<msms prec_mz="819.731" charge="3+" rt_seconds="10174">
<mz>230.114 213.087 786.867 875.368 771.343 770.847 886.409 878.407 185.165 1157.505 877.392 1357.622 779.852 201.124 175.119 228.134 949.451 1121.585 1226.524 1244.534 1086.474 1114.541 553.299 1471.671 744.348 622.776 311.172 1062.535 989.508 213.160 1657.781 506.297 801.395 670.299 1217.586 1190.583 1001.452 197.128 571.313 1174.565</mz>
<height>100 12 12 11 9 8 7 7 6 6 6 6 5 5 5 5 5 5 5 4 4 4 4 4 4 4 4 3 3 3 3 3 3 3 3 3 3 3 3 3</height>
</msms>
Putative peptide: AAEYMTHAPNASINSVGGIITEPN
Confidence: tentative
Close rivals: AAEYMTHAPNASLNSVGGIITEPN (tentative)
The sequence fits with Ile and with Leu.
Observed mass: 2456.171 Da
Assigned peaks, assuming the first: [(230.114, "y(2)"), (213.087, "y(2)-NH3"), (875.368, "b(8)"), (771.343, "b(15)-NH3^2"), (770.847, "b(15)-H2O^2"), (886.409, "b(18)^2"), (1157.505, "b(11)"), (877.392, "b(18)-H2O^2"), (1357.622, "b(13)"), (779.852, "b(15)^2"), (201.124, "int(SI)"), (228.134, "int(IN)"), (1226.524, "b(12)-H2O"), (1244.534, "b(12)"), (1086.474, "b(10)"), (1114.541, "b(22)^2"), (1471.671, "b(14)"), (622.776, "b(12)^2"), (1657.781, "b(16)"), (670.299, "b(13)-H2O^2")]

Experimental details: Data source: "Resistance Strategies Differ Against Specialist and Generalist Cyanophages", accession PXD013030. Recorded for this sample: organism: Synechococcus; treatment: cyanophage infection. Digestion enzyme: trypsin. Instrument: Q Exactive (fragmentation by HCD).